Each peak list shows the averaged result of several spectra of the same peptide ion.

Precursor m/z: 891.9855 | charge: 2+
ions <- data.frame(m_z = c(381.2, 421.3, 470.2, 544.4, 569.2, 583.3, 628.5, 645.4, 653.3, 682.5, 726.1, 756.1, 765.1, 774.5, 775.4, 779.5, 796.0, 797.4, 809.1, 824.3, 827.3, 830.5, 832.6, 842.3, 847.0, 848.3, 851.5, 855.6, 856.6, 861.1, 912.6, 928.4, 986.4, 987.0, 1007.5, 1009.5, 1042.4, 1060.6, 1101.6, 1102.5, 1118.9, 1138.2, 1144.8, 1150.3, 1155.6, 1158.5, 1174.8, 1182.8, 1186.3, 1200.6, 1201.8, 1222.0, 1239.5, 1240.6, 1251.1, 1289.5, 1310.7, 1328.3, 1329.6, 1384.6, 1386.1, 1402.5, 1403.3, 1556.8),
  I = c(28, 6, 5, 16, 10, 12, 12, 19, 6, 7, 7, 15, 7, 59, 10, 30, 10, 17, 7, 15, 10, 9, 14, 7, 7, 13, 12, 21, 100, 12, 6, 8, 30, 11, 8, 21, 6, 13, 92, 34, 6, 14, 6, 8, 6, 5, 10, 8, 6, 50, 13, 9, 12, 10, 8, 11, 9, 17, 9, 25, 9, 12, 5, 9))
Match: LLDLQVDLVETYPHK (0.99)
Formula: C82H131N19O25 | Monoisotopic mass: 1781.9564 Da | Organism: Schizosaccharomyces pombe | Order taken from the database: D3-Q5, L8-V9, P13-K15
Ions assigned:
* 381.2 = y3
* 544.4 = y4
* 583.3 = b5
* 645.4 = y5
* 682.5 = b6
* 774.5 = y6
* 775.4 = y6 iso1
* 797.4 = b7
* 986.4 = y8
* 1009.5 = b9
* 1101.6 = y9
* 1102.5 = y9 iso1
* 1200.6 = y10
* 1239.5 = b11
* 1240.6 = b11 iso1
* 1310.7 = y11-H2O
* 1384.6 = b12-H2O
* 1402.5 = b12
* 1403.3 = b12 iso1
* 1556.8 = y13

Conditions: The sample comes from Schizosaccharomyces pombe. The fragments were produced by CID. Fragment tolerance: 0.5 m/z.